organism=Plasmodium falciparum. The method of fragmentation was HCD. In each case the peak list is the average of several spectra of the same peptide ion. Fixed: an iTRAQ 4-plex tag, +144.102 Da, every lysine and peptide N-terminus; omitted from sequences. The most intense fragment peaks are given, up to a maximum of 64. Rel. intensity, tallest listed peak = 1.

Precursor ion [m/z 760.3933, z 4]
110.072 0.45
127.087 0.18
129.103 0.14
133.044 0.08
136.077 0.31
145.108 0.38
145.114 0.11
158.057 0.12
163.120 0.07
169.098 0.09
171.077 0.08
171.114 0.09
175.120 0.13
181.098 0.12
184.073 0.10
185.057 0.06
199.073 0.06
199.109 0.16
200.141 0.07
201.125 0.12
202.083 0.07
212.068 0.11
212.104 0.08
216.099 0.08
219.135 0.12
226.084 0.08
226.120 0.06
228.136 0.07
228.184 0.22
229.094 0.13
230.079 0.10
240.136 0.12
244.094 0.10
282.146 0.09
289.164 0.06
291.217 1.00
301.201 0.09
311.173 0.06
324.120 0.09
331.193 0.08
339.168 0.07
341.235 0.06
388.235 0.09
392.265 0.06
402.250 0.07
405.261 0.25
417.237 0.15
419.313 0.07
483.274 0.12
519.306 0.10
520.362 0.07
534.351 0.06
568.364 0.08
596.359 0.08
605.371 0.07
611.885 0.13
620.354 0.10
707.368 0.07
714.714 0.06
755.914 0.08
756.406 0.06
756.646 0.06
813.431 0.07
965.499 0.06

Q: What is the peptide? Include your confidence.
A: E[-18.0106]INILNKNEGDDEKDNYTNNK
Reliability: 0.99
Could also be: none found

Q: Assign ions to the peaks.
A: 291.22 y1, 145.11 whole tag, 136.08 imm(Y), 405.26 y2, 483.27 b3, 620.35 y4, 519.31 y3, 388.24 y2-NH3, 568.36 a4, 755.91 b11++, 596.36 b4, 813.43 b12++, 707.37 y9++, 605.37 b8++, 756.41 b11++ 13C, 714.71 b15+++, 341.24 a2

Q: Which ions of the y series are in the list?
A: y1, y2, y3, y4 and y9.